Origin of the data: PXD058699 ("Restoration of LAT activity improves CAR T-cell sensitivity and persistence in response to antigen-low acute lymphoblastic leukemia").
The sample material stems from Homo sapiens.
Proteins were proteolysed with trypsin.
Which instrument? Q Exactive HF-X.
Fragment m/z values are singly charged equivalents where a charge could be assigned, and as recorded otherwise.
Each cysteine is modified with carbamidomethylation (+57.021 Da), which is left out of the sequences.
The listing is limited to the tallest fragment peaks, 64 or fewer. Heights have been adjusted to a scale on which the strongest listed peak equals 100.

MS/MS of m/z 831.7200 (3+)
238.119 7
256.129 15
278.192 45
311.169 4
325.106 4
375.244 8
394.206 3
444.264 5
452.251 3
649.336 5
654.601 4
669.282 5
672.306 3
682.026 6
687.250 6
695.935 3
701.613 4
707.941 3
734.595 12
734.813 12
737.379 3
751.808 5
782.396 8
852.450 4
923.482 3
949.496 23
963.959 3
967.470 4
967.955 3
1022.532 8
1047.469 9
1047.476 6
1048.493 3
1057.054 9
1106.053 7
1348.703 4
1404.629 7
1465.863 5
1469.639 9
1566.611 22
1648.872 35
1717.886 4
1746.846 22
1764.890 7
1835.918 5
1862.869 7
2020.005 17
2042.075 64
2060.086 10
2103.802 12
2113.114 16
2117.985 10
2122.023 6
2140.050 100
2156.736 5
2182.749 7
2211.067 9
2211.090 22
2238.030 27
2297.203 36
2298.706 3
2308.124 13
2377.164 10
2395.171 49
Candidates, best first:
- SPAPVQS[+79.9663]PR[+6.0201]PQSQPPHSSPS[+79.9663]PR[+6.0201], probability 70%
- SPAPVQS[+79.9663]PR[+6.0201]PQSQPPHSS[+79.9663]PSPR[+6.0201], probability 15%
Positional isomers that this scan does not fully resolve.
Source protein: CREB-binding protein (CREBBP, Q92793)
Residues: 2345-2366
Taxon: Homo sapiens
Neutral mass: 2492.138 Da
Fragment matches (best match):
238.119 7 b3-18
256.129 15 b3
278.192 45 y2
311.169 4 n/a
325.106 4 n/a
375.244 8 n/a
394.206 3 n/a
444.264 5 y4-98
452.251 3 b5
649.336 5 b7-98
654.601 4 n/a
669.282 5 n/a
672.306 3 n/a
682.026 6 n/a
687.250 6 n/a
695.935 3 n/a
701.613 4 n/a
707.941 3 n/a
734.595 12 n/a
734.813 12 n/a
737.379 3 n/a
751.808 5 n/a
782.396 8 n/a
852.450 4 y8-98
923.482 3 n/a
949.496 23 y9-98
963.959 3 n/a
967.470 4 n/a
967.955 3 b18-17^2
1022.532 8 n/a
1047.469 9 y9
1047.476 6 n/a
1048.493 3 n/a
1057.054 9 n/a
1106.053 7 y20-98^2
1348.703 4 b13-98
1404.629 7 n/a
1465.863 5 n/a
1469.639 9 n/a
1566.611 22 n/a
1648.872 35 y15-98
1717.886 4 n/a
1746.846 22 y15
1764.890 7 n/a
1835.918 5 n/a
1862.869 7 n/a
2020.005 17 n/a
2042.075 64 n/a
2060.086 10 n/a
2103.802 12 n/a
2113.114 16 n/a
2117.985 10 b20-98
2122.023 6 n/a
2140.050 100 y19-98
2156.736 5 n/a
2182.749 7 n/a
2211.067 9 n/a
2211.090 22 y20-98
2238.030 27 y19
2297.203 36 n/a
2298.706 3 n/a
2308.124 13 y21-98
2377.164 10 n/a
2395.171 49 n/a